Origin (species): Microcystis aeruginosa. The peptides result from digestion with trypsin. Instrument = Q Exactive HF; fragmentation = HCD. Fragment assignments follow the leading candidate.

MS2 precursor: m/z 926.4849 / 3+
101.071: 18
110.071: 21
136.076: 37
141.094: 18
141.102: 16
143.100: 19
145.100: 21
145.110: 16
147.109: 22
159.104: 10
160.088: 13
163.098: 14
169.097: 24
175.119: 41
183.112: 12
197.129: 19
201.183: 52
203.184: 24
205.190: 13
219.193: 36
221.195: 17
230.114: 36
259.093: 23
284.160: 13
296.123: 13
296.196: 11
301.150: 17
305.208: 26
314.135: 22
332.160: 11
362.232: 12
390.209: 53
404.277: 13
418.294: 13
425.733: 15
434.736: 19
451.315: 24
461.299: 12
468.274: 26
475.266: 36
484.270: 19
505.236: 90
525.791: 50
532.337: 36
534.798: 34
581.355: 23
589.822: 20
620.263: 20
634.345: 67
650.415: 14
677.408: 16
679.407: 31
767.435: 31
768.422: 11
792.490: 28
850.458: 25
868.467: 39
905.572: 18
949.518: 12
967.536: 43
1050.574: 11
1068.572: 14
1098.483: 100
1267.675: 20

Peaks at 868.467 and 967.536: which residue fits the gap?
Measured gap 99.069 versus residue mass 99.068: a match to valine (V).

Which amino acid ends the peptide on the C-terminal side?
Arginine [R].

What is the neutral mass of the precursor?
A neutral mass of 2776.433 Da follows from (m/z − 1.00728) × 3.

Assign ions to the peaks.
175.12 -> y1 | 390.21 -> y3 | 505.24 -> y4 | 620.26 -> y5 | 1098.48 -> y9 | 468.27 -> b1 | 581.36 -> b2 | 868.47 -> b5 | 967.54 -> b6 | 1068.57 -> b7 | 1267.68 -> b9 | 850.46 -> b5-H2O | 949.52 -> b6-H2O | 1050.57 -> b7-H2O | 301.15 -> int. TQA | 332.16 -> int. PAY | 101.07 -> imm. Q | 136.08 -> imm. Y

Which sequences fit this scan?
[iTRAQ8plex]-YLGETVTQAVITVPAYFN[Deamidated]DSQR - 99%